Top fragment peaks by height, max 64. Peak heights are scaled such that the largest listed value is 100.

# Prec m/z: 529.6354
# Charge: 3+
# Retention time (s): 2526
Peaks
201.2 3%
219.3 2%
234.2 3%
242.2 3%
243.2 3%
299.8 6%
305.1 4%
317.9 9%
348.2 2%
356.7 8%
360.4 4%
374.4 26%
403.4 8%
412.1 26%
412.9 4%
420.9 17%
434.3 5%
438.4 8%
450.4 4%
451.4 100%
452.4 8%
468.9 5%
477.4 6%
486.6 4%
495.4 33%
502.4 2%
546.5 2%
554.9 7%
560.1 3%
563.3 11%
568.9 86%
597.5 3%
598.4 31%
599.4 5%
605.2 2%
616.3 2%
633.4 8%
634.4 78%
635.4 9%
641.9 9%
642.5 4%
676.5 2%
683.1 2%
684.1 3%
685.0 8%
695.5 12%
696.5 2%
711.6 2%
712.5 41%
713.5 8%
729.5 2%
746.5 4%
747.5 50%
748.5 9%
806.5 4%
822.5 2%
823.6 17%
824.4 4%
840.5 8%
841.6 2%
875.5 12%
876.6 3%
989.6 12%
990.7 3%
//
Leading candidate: [+304.2054]-EEAIQNFK[+304.2054] (high, 99%)
Molecular formula: C57[13C]14H115N17[15N]2O21
Precursor mass error: -5.1 ppm
Intensity explained: 81%
Cleavages seen: 6 of 7
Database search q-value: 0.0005
From protein: Transcription elongation regulator 1 (Tcerg1, A0ABK0LU61)
Residues: 908-915
Neutral mass: 1585.884 Da
Assigned peaks:
299.8 y2^2
317.9 b3^2
356.7 y3^2
374.4 b4^2
420.9 y4^2
438.4 b5^2
451.4 y1
452.4 y1 13C
477.4 y5^2
495.4 b6^2
563.3 b2
568.9 b7^2
598.4 y2
599.4 y2 13C
616.3 b3-18
634.4 b3
635.4 b3 13C
695.5 y3-17
696.5 y3-17 13C
712.5 y3
713.5 y3 13C
729.5 b4-18
747.5 b4
748.5 b4 13C
823.6 y4-17
824.4 y4-17 13C
840.5 y4
841.6 y4 13C
875.5 b5
876.6 b5 13C
989.6 b6
990.7 b6 13C

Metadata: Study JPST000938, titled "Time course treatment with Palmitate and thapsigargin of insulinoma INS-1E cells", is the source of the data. The biological material was derived from Rattus rattus. Sample details: material: INS-1E insulinoma cells; strain: INS-1E. The digest was prepared with trypsin. The instrument in this experiment was LTQ Orbitrap Velos; ions were fragmented by CID. Fragment masses are of low resolution, good to about 0.5 m/z.